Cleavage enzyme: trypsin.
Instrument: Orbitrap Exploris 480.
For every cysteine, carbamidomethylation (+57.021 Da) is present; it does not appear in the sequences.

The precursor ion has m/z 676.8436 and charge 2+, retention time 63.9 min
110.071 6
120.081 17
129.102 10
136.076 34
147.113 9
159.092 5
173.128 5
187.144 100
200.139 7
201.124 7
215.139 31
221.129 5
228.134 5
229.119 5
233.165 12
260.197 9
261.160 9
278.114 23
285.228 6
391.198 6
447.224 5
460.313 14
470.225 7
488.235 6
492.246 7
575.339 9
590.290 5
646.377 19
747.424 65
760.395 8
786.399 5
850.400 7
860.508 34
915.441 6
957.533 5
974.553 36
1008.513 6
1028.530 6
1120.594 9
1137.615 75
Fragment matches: y1 = 147.113, y8 = 850.400, b2 = 261.160, y1-18 = 129.102, y8-64 = 786.399, y9-64 = 915.441, y10-64 = 1028.530, a2 = 233.165, imm F = 120.081
Candidate: LFLEGLAEEGM(ox)K, 90%
Theoretical neutral mass: 1351.6694 Da
Error: +2.4 ppm
Matched intensity: 13%
Measured neutral mass: 1351.673 Da